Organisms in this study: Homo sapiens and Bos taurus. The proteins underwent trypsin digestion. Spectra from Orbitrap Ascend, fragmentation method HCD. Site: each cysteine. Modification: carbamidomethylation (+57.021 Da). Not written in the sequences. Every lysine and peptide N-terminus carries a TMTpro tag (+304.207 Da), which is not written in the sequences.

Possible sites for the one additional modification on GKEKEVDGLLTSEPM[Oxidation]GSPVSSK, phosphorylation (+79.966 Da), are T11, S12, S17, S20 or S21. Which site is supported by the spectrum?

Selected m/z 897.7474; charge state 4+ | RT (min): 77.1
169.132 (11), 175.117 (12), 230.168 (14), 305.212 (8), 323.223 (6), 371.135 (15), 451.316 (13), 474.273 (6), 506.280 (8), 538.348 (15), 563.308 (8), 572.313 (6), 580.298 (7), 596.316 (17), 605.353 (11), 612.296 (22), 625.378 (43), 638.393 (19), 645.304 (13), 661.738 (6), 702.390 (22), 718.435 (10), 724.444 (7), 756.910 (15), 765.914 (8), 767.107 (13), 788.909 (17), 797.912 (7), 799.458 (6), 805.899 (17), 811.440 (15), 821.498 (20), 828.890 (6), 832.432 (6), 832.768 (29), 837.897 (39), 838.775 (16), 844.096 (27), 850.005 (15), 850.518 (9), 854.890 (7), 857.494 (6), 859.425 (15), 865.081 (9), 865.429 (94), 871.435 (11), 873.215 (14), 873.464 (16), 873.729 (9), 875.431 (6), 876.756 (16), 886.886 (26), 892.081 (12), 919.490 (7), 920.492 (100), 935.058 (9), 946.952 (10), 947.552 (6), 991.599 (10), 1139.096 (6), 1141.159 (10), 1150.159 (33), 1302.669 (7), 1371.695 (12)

Result: site S17, GKEKEVDGLLTSEPM[Oxidation]GS[Phospho]PVSSK. What is seen for y3+ at 625.378, y4+ at 724.444 and y5+ at 821.498 fits S17 and does not fit S20. S17 fits y2+ at 538.348, y3+ at 625.378 and y5+ at 821.498; the alternative, S21, fails to. Agreement with y9++ at 645.304, b13+++ at 767.107 and b13++ at 1150.159 is found for S17 but not for S12.

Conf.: 0.90
Marked peaks:
- 305.212: whole tag
- 451.316: y1+
- 474.273: y7-H3PO4++
- 538.348: y2+
- 596.316: y9-H3PO4++
- 625.378: y3+
- 645.304: y9++
- 724.444: y4+
- 767.107: b13+++
- 799.458: b14+++
- 821.498: y5+
- 850.005: b7++
- 935.058: b9++
- 991.599: b10++
- 1141.159: b13-H2O++
- 1150.159: b13++